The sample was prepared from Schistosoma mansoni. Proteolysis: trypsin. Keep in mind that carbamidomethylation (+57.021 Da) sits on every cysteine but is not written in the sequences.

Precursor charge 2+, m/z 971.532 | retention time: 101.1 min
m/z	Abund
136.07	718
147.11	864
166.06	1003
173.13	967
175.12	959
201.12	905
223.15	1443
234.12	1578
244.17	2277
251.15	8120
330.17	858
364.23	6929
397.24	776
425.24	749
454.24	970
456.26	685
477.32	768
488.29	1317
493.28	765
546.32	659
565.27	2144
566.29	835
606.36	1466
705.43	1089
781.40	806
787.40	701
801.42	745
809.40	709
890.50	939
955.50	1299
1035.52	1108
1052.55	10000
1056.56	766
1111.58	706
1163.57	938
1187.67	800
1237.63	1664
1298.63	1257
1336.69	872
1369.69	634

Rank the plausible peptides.
LHIIEVGQPPAGNQPFPK
Estimated probability: 99%

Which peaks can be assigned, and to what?
m/z 147.11: y1
m/z 223.15: a2
m/z 244.17: y2
m/z 251.15: b2
m/z 364.23: b3
m/z 477.32: b4
m/z 488.29: y4
m/z 493.28: int. HIIE
m/z 565.27: int. PPAGNQ
m/z 606.36: b5
m/z 705.43: b6
m/z 781.40: y15-NH3++
m/z 787.40: y7
m/z 890.50: b8
m/z 955.50: y9
m/z 1035.52: y10-NH3
m/z 1052.55: y10
m/z 1163.57: y11-NH3
m/z 1237.63: y12
m/z 1336.69: y13

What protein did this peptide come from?
Clathrin heavy chain (A0A3Q0KQD5), residues 229 to 246.

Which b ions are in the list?
b2, b3, b4, b5, b6 and b8.

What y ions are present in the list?
y1, y2, y4, y7, y9, y10, y12 and y13.